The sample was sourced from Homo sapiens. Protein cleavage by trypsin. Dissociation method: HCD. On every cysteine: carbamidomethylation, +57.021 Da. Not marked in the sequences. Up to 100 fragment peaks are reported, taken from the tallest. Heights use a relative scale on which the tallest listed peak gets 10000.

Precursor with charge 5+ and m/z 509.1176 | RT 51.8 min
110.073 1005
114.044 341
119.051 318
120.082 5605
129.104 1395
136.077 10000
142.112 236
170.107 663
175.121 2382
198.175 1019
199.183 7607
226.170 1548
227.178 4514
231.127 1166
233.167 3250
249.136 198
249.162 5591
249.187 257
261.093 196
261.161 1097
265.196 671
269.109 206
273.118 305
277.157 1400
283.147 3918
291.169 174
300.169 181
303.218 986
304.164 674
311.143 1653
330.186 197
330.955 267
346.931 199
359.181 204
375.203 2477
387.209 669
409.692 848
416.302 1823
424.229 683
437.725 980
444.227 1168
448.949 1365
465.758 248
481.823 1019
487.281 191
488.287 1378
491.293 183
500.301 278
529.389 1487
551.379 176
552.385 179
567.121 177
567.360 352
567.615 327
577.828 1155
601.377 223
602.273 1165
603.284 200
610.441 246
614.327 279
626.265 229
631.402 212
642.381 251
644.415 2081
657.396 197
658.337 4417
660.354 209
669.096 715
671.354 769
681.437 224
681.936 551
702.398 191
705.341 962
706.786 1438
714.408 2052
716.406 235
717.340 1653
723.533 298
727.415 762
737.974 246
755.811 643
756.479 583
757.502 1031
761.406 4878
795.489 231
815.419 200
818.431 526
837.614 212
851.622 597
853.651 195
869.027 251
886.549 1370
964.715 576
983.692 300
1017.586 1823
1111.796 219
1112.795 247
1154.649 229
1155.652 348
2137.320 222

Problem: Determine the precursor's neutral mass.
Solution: 2540.552 Da, which is the difference m/z − 1.00728 multiplied by 5.

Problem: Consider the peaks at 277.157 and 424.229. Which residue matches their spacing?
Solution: The gap equals 147.072 and corresponds to phenylalanine (F), which has a residue mass of 147.068.

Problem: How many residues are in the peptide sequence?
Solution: The peptide is 20 residues long.

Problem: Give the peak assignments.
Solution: 110.073: imm(H); 120.082: imm(F); 136.077: imm(Y); 175.121: y1; 249.162: a2; 265.196: y4^2+; 277.157: b2; 303.218: y2; 416.302: y3; 424.229: b3; 500.301: y8-H2O^2+; 529.389: y4; 577.828: y9^2+; 631.402: y15^3+; 644.415: y5; 669.096: y16^3+; 706.786: y17^3+; 755.811: y18^3+; 757.502: y6; 886.549: y7; 1017.586: y8; 1154.649: y9

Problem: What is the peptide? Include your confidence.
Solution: IYFLLVRIKIKHMEIDIIKR - very high